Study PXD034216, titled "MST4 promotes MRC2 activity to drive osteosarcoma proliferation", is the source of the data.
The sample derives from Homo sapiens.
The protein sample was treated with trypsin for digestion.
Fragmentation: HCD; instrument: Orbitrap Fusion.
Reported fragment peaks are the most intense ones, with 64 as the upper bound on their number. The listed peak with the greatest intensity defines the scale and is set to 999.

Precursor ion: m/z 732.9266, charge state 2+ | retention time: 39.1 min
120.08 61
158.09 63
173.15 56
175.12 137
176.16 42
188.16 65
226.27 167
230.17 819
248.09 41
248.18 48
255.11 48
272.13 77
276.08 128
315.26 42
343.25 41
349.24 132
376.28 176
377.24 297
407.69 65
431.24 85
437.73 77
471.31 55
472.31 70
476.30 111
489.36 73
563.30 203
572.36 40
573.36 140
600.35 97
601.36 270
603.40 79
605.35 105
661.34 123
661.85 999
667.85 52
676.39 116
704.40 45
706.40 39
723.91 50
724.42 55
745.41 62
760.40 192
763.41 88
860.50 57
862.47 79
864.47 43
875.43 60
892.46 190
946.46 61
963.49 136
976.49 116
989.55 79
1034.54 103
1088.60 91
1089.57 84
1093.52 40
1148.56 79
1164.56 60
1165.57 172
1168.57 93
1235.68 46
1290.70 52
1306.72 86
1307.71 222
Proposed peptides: {"(tmt)-FVEEQNLK(tmt)": 0.99}
Modified residues: a TMT 6/10/11-plex tag on the N-terminus and a TMT 6/10/11-plex tag on K8 | Elemental formula: C61[13C]8H111N13[15N]2O19 | Calculated monoisotopic mass: 1463.8390 Da | Share of listed intensity explained: 32% | Cleavages seen: 6 of 7 | Source protein: 6-phosphofructo-2-kinase/fructose-2,6-bisphosphatase 3 (PFKFB3, Q16875) | Organism: Homo sapiens | Neutral mass: 1463.839 Da
Assigned peaks: imm. F at 120.08; intact tag at 230.17; a1 at 349.24; y1 at 376.28; b1 at 377.24; b2 at 476.30; y2 at 489.36; y3 at 603.40; b3 at 605.35; p-H2O++ at 723.91; p-NH3++ at 724.42; y5 at 860.50; b5 at 862.47; b6 at 976.49; y6 at 989.55; y7 at 1088.60; b7 at 1089.57